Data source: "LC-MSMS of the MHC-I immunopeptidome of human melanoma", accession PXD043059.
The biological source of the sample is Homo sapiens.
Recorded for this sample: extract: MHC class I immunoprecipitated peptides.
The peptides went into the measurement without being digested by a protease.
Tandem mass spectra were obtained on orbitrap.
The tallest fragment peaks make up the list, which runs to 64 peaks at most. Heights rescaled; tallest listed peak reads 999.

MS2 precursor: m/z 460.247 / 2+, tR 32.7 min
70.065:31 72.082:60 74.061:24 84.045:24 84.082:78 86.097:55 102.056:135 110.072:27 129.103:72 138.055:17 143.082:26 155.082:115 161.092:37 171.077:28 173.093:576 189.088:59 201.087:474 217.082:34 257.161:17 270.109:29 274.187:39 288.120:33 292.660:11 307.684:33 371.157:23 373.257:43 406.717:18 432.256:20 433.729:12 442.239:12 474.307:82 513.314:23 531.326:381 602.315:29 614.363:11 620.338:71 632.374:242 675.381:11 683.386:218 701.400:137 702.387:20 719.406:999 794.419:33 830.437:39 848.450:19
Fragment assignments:
mz,ion
274.19,y2+ +RV
373.26,y3+ +V
474.31,y4+ +T
531.33,y5+ +G
632.37,y6+ +T
719.41,y7+ +S
848.45,y8+ +E
201.09,b2+ +AE
288.12,b3+ +S
257.16,y2-NH3+
513.31,y5-H2O+
614.36,y6-H2O+
307.68,y6-H2O++
701.40,y7-H2O+
702.39,y7-NH3+
830.44,y8-H2O+
270.11,b3-H2O+
371.16,b4-H2O+
173.09,a2+
161.09,internal-ST-CO
171.08,internal-ST-H2O
189.09,internal-ST
217.08,internal-ES
72.08,V immonium
74.06,T immonium
84.05,E-H2O immonium
102.06,E immonium
Candidates, best first:
- AESTGTVRV 99%
Formula: C37H66N12O15 | Intensity explained: 81% | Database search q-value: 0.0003 | Source protein: NBAS subunit of NRZ tethering complex (NBAS, A2RRP1) | Observed mass: 918.479 Da | Stretches of unproven order: R8-V9